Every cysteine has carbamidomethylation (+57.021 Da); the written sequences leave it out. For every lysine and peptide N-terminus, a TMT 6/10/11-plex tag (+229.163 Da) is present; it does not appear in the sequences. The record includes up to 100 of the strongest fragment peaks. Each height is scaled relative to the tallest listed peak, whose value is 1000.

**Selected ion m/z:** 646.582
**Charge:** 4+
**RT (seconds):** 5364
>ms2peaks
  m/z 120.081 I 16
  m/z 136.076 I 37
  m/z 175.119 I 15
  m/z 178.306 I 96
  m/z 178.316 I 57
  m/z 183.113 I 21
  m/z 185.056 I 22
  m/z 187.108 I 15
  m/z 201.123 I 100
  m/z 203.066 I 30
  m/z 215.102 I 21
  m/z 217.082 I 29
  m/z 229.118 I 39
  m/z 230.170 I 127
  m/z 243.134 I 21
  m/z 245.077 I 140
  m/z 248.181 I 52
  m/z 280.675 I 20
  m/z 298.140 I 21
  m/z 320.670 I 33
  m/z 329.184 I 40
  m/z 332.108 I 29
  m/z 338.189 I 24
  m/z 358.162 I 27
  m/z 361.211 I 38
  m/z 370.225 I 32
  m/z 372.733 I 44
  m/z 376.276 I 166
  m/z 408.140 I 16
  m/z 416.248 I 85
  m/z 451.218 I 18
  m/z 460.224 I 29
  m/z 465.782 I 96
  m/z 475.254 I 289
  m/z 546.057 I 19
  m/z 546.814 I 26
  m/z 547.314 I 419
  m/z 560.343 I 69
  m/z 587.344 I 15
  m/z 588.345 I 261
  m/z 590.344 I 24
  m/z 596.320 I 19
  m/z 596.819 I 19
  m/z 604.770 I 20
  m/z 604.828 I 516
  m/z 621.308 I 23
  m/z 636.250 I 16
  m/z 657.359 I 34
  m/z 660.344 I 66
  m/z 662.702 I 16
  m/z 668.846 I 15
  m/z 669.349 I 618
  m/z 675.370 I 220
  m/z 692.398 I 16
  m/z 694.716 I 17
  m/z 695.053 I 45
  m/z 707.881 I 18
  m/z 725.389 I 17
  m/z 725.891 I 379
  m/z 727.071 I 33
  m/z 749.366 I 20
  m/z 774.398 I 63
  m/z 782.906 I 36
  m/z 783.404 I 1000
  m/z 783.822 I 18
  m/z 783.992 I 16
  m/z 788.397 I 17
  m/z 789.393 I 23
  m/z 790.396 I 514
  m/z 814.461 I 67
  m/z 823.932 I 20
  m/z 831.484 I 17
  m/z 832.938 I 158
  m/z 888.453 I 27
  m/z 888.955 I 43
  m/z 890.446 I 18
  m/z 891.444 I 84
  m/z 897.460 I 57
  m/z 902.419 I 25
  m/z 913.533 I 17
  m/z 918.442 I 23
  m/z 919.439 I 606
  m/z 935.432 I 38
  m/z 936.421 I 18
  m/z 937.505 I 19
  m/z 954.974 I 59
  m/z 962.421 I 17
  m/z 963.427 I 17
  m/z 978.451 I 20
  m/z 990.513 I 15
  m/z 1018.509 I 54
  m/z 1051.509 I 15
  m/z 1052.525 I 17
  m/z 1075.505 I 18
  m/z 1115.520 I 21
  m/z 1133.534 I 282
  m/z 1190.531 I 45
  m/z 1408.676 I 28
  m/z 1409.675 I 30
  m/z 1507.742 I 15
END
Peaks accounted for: {"imm. Y": 136.076, "int. LS-H2O": 183.113, "int. SD-H2O": 185.056, "int. VS": 187.108, "int. LS": 201.123, "int. SD": 203.066, "int. VD": 215.102, "int. DE-CO": 217.082, "int. EV": 229.118, "whole tag": 230.170, "int. LE": 243.134, "int. DE": 245.077, "int. SDE": 332.108, "int. DLE": 358.162, "b1": 361.211, "y4(2+)": 372.733, "y1": 376.276, "int. EDY": 408.140, "y5(2+)": 416.248, "y6(2+)": 465.782, "b2": 475.254, "y7(2+)": 547.314, "a3": 560.343, "y8-NH3(2+)": 596.320, "y8-NH3(2+)+i": 596.819, "y8(2+)": 604.828, "b4-H2O": 657.359, "y9-H2O(2+)": 660.344, "y9(2+)": 669.349, "b4": 675.370, "y10(2+)": 725.891, "y11-H2O(2+)": 774.398, "y11(2+)": 783.404, "b5": 790.396, "y5-NH3": 814.461, "y12-H2O(2+)": 823.932, "y5": 831.484, "y12(2+)": 832.938, "y13-H2O(2+)": 888.453, "y13-H2O(2+)+i": 888.955, "a6": 891.444, "y13(2+)": 897.460, "b6-NH3": 902.419, "y6-NH3": 913.533, "b6": 919.439, "y14(2+)": 954.974, "a7": 990.513, "b7": 1018.509, "b8-H2O": 1115.520, "b8": 1133.534}
Assignment: MNLSDEVDLEDYVSRPDK (99%)
Chemical formula: C105[13C]8H181N25[15N]2O39S
Intensity explained: 82%
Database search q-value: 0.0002
Measured neutral mass: 2582.299 Da
Stretches of unproven order: L3-S4, R15-D17

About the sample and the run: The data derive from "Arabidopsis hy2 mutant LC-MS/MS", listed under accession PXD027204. Organism of origin: Arabidopsis thaliana. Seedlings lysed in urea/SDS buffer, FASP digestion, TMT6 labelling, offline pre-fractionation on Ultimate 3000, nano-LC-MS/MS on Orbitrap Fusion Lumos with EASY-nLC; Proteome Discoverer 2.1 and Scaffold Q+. Conditions of this sample: strain: Col-4; material: seedlings; genotype: wild type; medium: half-strength Murashige and Skoog, 1% sucrose, agar; fraction: 5. The proteins underwent trypsin digestion. Acquisition: HCD on Orbitrap Fusion Lumos.